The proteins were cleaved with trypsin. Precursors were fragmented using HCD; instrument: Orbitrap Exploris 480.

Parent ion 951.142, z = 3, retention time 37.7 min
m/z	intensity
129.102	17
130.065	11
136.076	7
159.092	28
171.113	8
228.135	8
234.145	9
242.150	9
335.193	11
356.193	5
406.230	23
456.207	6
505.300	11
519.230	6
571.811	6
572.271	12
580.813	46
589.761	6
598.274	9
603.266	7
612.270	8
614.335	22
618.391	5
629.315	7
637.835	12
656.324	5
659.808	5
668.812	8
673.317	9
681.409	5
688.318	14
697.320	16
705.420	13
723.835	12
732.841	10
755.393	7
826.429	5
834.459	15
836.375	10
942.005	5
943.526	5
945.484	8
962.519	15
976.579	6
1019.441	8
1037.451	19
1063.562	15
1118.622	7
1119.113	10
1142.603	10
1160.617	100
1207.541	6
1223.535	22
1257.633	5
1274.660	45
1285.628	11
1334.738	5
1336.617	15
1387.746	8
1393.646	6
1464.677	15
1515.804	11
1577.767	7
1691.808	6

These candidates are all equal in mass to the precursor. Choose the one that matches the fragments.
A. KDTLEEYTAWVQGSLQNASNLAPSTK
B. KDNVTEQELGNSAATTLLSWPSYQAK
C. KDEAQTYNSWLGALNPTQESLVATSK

Answer: C

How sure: 0.99
Labelled peaks:
y1-H2O: 129.102
Y immonium: 136.076
int(LG): 171.113
int(LN): 228.135
y2: 234.145
int(LGA): 242.150
y3: 335.193
int(GALN): 356.193
y4: 406.230
int(PTQE): 456.207
y5: 505.300
b9²⁺: 519.230
y11-H2O²⁺: 571.811
b5: 572.271
y11²⁺: 580.813
b10-H2O²⁺: 603.266
b10²⁺: 612.270
y12-NH3²⁺: 629.315
y12²⁺: 637.835
int(PTQESL): 656.324
b11-H2O²⁺: 659.808
b11²⁺: 668.812
b6: 673.317
b12-H2O²⁺: 688.318
b12²⁺: 697.320
y7: 705.420
b13-H2O²⁺: 723.835
b13²⁺: 732.841
y8: 834.459
b7: 836.375
y9: 962.519
b9-H2O: 1019.441
b9: 1037.451
y10: 1063.562
y11-H2O: 1142.603
y11: 1160.617
b10: 1223.535
y12-NH3: 1257.633
y12: 1274.660
b11: 1336.617
y13: 1387.746
b12: 1393.646
b13: 1464.677
y15: 1515.804
b14: 1577.767
b15: 1691.808